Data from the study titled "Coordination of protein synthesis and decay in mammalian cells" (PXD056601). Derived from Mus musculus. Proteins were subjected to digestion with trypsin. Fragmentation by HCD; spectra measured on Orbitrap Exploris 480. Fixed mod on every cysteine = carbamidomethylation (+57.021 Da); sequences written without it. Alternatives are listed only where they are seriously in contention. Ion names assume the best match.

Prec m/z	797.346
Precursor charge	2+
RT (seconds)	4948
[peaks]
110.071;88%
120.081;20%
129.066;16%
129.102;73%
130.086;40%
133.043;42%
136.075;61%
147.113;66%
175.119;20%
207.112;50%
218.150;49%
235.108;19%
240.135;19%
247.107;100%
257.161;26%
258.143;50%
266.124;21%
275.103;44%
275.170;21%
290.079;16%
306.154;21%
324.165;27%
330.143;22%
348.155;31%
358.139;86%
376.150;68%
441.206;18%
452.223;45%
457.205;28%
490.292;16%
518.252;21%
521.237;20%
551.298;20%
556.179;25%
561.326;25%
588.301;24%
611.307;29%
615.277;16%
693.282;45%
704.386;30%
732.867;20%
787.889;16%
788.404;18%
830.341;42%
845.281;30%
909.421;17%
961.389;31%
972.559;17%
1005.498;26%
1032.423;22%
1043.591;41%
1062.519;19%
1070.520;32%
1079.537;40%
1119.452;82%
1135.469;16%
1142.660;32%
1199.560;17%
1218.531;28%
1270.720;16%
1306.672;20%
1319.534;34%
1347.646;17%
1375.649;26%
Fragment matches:
147.11 y1 +K
490.29 y4 +TLE
561.33 y5 +A
1070.52 y9
1199.56 y10 +E
235.11 b2 +AY
129.10 y1-H2O
130.09 y1-NH3
258.14 y2-H2O
207.11 a2
133.04 immonium C(cam)
136.08 immonium Y
Peptide: AYCESCYVATLEK, probability 99%
Modified residues: only the fixed ones; Molecular formula: C68H104N16O24S2; Intensity explained: 23%; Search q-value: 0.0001; Taxon: Mus musculus; Precursor neutral mass: 1592.677 Da; Stretches of unproven order: A1-Y2, S5-V8, T10-E12